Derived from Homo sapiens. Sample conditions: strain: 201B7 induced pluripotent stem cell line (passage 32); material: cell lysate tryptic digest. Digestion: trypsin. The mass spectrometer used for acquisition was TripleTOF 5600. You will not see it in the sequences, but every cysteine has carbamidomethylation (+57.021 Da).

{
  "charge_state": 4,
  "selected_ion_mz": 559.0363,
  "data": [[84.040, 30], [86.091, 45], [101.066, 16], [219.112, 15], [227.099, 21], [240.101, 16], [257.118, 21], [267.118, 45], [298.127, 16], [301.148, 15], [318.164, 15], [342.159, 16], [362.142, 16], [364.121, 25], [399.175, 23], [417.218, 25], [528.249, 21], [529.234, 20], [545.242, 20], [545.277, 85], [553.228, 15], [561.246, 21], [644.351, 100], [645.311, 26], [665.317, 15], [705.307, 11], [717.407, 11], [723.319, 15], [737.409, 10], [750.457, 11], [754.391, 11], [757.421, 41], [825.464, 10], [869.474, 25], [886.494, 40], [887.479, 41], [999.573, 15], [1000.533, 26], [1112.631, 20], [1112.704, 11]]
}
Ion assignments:
ion	m/z
y3	417.218
y4	545.277
y5	644.351
y6	757.421
y8	999.573
y9	1112.631
b6	723.319
y4-17	528.249
b6-18	705.307
a2	267.118
internal SVN	301.148
Plausible peptides:
  YMSVNQAAQQLLEIVQNQR	high
Modifications: none
Chemical formula: C95H157N29O31S
Precursor error: -7.2 ppm
Matched intensity: 40%
Backbone bonds with an ion: 7 of 18
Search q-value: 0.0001
From protein: Diphthine methyl ester synthase (DPH5, Q9H2P9)
Residues: 187-205
Taxon: Homo sapiens
Order taken from the database: Y1-Q6, A7-Q10, L12-E13, N17-R19